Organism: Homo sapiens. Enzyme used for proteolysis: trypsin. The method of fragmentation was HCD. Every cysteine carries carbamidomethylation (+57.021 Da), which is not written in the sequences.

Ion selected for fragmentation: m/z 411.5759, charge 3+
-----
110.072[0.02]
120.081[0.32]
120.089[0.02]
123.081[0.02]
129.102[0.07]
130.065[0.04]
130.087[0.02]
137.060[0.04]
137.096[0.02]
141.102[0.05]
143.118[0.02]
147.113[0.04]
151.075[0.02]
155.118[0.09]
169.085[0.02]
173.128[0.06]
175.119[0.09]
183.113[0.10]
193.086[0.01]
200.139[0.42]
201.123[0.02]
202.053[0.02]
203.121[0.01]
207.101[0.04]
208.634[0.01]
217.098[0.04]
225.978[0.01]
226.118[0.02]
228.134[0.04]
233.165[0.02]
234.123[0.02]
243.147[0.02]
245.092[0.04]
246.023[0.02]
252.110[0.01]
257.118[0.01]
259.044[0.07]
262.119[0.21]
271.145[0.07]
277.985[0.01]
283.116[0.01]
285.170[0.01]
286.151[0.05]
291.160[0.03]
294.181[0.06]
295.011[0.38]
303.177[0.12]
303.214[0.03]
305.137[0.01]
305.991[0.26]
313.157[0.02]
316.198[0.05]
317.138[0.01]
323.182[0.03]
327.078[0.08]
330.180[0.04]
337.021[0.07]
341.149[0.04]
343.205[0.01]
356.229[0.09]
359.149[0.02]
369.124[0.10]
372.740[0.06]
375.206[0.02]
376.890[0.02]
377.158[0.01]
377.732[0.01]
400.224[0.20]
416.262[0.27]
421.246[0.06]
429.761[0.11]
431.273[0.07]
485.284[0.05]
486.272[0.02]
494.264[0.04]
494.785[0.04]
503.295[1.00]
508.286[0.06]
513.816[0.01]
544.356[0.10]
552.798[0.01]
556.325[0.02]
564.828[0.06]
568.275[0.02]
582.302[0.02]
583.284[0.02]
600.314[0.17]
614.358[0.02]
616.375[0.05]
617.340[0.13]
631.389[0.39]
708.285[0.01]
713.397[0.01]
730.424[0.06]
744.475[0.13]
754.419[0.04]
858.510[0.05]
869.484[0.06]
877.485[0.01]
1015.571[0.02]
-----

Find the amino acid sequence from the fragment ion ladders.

The 3+ precursor at m/z 411.5759 corresponds to a neutral mass of 1231.706 Da.

The y series is read from the C-terminus and starts from water plus a proton (19.018):
y1 147.113: +128.095 = K
y2 303.214: +156.101 = R
y3 431.273: +128.059 = Q
y4 544.356: +113.083 = L/I
y5 631.389: +87.033 = S
y6 744.475: +113.086 = L/I
y7 858.510: +114.035 = N
The last y ion falls 374.20 short of MH+, which corresponds to a gap that this step does not resolve

b series, N-terminal residue first, counted from a proton (1.007):
b2 228.134: +227.127 = perhaps A + R, or L/I + N, or Q + V (order unknown)
b3 375.206: +147.072 = F

Putting the steps together: <gap 227.127>FNLSLQRK. This is not a full sequence. L = Leu or Ile.

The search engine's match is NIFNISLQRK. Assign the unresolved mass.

NI weighs 227.127, for the gap of 227.127.
The whole peptide comes to 1231.704 Da, against 1231.706 measured.

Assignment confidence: 99%
Peaks accounted for:
147.11,y1
303.21,y2
431.27,y3
544.36,y4
631.39,y5
316.20,y5^2
744.48,y6
372.74,y6^2
858.51,y7
429.76,y7^2
503.30,y8^2
228.13,b2
375.21,b3
129.10,y1-H2O
130.09,y1-NH3
614.36,y5-NH3
421.25,y7-NH3^2
494.79,y8-NH3^2
200.14,a2
173.13,int. IS-CO
183.11,int. IS-H2O
201.12,int. IS
234.12,int. FN-CO
262.12,int. FN
285.17,int. QR
485.28,int. SLQR
120.08,immonium F